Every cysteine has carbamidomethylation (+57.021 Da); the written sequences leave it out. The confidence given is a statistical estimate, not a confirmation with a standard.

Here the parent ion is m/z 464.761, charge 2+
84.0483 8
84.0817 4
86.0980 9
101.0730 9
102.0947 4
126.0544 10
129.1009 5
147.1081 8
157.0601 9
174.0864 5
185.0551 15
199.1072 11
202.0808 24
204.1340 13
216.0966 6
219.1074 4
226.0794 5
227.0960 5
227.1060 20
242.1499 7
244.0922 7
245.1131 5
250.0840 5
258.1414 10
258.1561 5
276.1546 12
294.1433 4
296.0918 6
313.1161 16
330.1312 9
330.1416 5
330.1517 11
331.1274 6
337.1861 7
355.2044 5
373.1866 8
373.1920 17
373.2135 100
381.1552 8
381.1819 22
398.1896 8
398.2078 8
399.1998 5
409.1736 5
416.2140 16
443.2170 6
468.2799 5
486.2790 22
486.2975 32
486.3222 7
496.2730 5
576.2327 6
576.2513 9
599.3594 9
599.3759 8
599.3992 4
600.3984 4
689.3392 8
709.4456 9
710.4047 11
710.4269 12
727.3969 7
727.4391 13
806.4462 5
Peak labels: 147.11 y1, 276.15 y2, 373.21 y3, 486.30 y4, 599.38 y5, 727.44 y6, 202.08 b2, 330.14 b3, 443.22 b4, 129.10 y1-H2O, 258.14 y2-H2O, 355.20 y3-H2O, 468.28 y4-H2O, 709.45 y6-H2O, 710.40 y6-NH3, 185.06 b2-NH3, 313.12 b3-NH3, 174.09 a2, 199.11 internal-PE-CO, 227.11 internal-PE, 242.15 internal-QI, 84.08 imm(K-NH3), 86.10 imm(L/I), 101.07 imm(Q)
Peptide matches:
1. SNQILPEK: 0.99
Modified residues: none
Formula: C40H69N11O14
Bonds covered: 6 of 7
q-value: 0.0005

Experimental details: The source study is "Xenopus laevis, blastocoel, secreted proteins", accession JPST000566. Source organism: Xenopus laevis. Digestion protease: trypsin.